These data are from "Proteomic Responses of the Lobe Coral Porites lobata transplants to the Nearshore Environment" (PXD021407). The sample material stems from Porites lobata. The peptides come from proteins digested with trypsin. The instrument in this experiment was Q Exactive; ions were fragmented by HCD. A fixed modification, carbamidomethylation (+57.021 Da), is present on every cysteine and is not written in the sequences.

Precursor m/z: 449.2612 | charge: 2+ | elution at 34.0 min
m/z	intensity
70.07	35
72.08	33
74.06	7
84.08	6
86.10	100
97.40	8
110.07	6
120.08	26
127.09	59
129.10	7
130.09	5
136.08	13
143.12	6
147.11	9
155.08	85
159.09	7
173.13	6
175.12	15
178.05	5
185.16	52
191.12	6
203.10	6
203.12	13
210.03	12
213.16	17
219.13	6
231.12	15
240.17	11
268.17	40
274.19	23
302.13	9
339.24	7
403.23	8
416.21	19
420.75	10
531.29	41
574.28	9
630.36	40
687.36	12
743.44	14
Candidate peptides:
* GPLVQEVR (confidence 99%)
Modified residues: none
Molecular formula: C39H68N12O12
Calculated mass: 896.5080 Da
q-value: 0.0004
Precursor neutral mass: 896.508 Da
Assignments:
70.07	35	imm. P
72.08	33	imm. V
74.06	7	?
84.08	6	?
86.10	100	imm. L/I
97.40	8	?
110.07	6	?
120.08	26	?
127.09	59	a2
129.10	7	?
130.09	5	?
136.08	13	?
143.12	6	?
147.11	9	?
155.08	85	b2
159.09	7	?
173.13	6	?
175.12	15	y1
178.05	5	?
185.16	52	internal LV-CO
191.12	6	?
203.10	6	?
203.12	13	?
210.03	12	?
213.16	17	internal LV
219.13	6	?
231.12	15	?
240.17	11	a3
268.17	40	b3
274.19	23	y2
302.13	9	?
339.24	7	?
403.23	8	y3
416.21	19	?
420.75	10	y7²⁺
531.29	41	y4
574.28	9	?
630.36	40	y5
687.36	12	?
743.44	14	y6